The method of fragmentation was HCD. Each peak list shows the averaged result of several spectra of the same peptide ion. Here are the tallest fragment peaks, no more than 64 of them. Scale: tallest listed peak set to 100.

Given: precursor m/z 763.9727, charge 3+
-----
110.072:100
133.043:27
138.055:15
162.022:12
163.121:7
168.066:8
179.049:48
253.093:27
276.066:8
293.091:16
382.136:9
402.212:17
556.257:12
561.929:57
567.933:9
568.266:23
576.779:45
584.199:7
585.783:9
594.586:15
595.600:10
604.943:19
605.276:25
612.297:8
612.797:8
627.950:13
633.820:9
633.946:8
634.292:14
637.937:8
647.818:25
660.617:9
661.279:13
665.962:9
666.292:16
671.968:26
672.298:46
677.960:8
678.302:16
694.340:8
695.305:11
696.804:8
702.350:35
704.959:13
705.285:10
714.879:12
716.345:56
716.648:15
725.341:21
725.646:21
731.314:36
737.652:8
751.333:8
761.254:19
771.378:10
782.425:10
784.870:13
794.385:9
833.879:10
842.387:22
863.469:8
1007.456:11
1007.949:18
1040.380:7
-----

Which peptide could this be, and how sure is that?
(+144.10)-RGS(+79.97)RFFC(+57.02)DAAHHDESNC(+57.02)
Probability correct: 99%

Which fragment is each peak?
H immonium = 110.07; C(cam) immonium = 133.04; y1+ = 179.05; int. HD = 253.09; y2-NH3+ = 276.07; y2+ = 293.09; int. HDE = 382.14; b7++ = 568.27; b8-H3PO4++ = 576.78; b9-H3PO4++ = 612.30; b9-H3PO4++ isotope = 612.80; b10-H3PO4++ = 647.82; b9++ = 661.28; b10++ = 696.80; b11-H3PO4++ = 716.35; precursor-H3PO4+++ = 731.31; y6+ = 761.25; b12-H3PO4++ = 784.87; b12++ = 833.88; b13-H3PO4++ = 842.39; b16-H3PO4++ = 1007.46; b16-H3PO4++ isotope = 1007.95; y9+ = 1040.38

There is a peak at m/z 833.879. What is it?
Assignment for m/z 833.879: b12++, i.e. the first 12 residues (RGSRFFCDAAHH), charge 2+.

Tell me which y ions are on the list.
y1, y2, y6 and y9.

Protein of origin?
Formin-like protein 3 (Fmnl3, Q6ZPF4), residues 1012 to 1028.